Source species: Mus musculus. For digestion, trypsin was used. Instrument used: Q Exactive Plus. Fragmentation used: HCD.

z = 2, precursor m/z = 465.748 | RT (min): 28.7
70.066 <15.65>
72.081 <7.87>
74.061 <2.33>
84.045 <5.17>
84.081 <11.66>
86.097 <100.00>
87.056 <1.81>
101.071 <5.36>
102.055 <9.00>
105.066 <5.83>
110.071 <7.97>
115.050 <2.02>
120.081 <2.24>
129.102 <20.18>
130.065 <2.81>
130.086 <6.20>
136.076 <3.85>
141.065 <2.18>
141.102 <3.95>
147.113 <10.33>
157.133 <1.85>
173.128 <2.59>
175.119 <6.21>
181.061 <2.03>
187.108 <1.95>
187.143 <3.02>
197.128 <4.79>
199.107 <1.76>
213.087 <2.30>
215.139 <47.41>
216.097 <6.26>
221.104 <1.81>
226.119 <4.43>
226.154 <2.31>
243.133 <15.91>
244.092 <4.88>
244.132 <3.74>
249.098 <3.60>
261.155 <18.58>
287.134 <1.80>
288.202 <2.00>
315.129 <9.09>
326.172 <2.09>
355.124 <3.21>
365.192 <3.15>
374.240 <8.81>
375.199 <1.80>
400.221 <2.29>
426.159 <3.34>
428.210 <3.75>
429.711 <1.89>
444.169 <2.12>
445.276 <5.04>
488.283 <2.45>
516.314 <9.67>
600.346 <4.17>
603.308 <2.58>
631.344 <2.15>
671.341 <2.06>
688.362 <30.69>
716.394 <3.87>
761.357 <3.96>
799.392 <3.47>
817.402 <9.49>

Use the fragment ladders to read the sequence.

Precursor m/z 465.748 at 2+ works out to 929.481 Da neutral mass.

From a start of water plus a proton (19.018), the y ions read from the C-terminal end:
y1 147.113: +128.095 = K
y2 261.155: +114.042 = N
y3 374.240: +113.085 = L/I
y4 445.276: +71.036 = A
y5 516.314: +71.038 = A
y6 631.344: +115.030 = D
y7 688.362: +57.018 = G
y8 817.402: +129.040 = E
Delta (MH+ - last y): 113.09 = L/I

Answer: the peptide is LEGDAALNK, with calculated mass 929.482 Da. Caveat: nothing in these steps tells L from I.

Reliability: 0.99
Ion assignments:
m/z 84.045: Imm-E-H2O
m/z 84.081: Imm-K-NH3
m/z 86.097: Imm-L/I
m/z 87.056: Imm-N
m/z 102.055: Imm-E
m/z 129.102: y1-H2O
m/z 130.086: y1-NH3
m/z 147.113: y1
m/z 215.139: a2
m/z 243.133: b2
m/z 244.092: internal GDA
m/z 244.132: y2-NH3
m/z 261.155: y2
m/z 315.129: internal GDAA
m/z 374.240: y3
m/z 445.276: y4
m/z 516.314: y5
m/z 631.344: y6
m/z 671.341: y7-NH3
m/z 688.362: y7
m/z 799.392: y8-H2O
m/z 817.402: y8
Apparently also in the isolation window: SQLDINNK, charge 2, m/z 466.25; its peaks: b2 216.097, y3 375.199, y4 488.283, y5 603.308, y6 716.394